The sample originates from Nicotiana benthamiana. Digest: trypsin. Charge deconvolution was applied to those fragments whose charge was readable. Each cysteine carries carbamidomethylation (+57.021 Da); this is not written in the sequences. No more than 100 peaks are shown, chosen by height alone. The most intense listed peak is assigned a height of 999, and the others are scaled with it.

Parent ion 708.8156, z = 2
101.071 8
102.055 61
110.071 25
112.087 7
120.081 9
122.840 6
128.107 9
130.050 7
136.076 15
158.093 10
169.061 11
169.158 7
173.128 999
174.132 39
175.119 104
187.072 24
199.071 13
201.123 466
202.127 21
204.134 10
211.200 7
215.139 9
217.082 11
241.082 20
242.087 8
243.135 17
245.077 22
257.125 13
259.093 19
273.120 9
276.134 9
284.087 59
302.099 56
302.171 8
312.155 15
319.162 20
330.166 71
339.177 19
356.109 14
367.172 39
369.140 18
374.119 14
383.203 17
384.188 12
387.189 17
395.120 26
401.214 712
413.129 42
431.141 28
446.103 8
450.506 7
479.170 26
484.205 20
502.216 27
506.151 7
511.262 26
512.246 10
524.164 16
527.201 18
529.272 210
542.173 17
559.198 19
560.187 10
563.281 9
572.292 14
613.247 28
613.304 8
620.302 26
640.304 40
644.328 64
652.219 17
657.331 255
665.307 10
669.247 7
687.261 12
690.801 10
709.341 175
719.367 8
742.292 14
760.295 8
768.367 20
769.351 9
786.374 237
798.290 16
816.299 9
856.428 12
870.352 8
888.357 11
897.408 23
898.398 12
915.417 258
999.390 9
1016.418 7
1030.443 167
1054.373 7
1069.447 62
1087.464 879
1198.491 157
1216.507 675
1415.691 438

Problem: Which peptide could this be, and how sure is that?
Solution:
1) SLEGDEEQQPER, probability 0.99

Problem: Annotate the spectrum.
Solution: y1 +R at 175.119 | y3 +PE at 401.214 | y4 +Q at 529.272 | y5 +Q at 657.331 | y6 +E at 786.374 | y7 +E at 915.417 | y8 +D at 1030.443 | y9 +G at 1087.464 | y10 +E at 1216.507 | b2 +SL at 201.123 | b3 +E at 330.166 | b4 +G at 387.189 | b5 +D at 502.216 | b7 +EE at 760.295 | b8 +Q at 888.357 | b9 +Q at 1016.418 | y1-NH3 at 158.093 | y3-H2O at 383.203 | y3-NH3 at 384.188 | y4-H2O at 511.262 | y4-NH3 at 512.246 | y5-NH3 at 640.304 | y6-H2O at 768.367 | y6-NH3 at 769.351 | y7-H2O at 897.408 | y7-NH3 at 898.398 | y9-H2O at 1069.447 | y10-H2O at 1198.491 | b3-H2O at 312.155 | b5-H2O at 484.205 | b6-H2O at 613.247 | b7-H2O at 742.292 | b8-H2O at 870.352 | b9-NH3 at 999.390 | a2 at 173.128 | a3 at 302.171 | internal-EG-H2O at 169.061 | internal-EG at 187.072 | internal-LE-CO at 215.139 | internal-DE-CO at 217.082 | internal-EE-H2O at 241.082 | internal-LE at 243.135 | internal-DE at 245.077 | internal-QQ at 257.125 | internal-EE at 259.093 | internal-EGD-H2O at 284.087 | internal-EGD at 302.099 | internal-DEE-H2O at 356.109 | internal-DEE at 374.119 | internal-EGDE at 431.141 | imm Q at 101.071 | imm E at 102.055 | imm R-NH3 at 112.087 | a2 M+1 at 174.132 | b2 M+1 at 202.127 | internal-EE-H2O M+1 at 242.087

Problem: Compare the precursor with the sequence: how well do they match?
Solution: A theoretical m/z of 708.8155 puts the error at +0.1 ppm.

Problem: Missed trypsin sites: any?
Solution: There are none.

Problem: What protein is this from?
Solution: Calmodulin-binding protein 60 B (LOC107804452, A0A1S4B4Y2, Nicotiana tabacum), residues 15 to 26 (other genes whose proteins hold it: 1).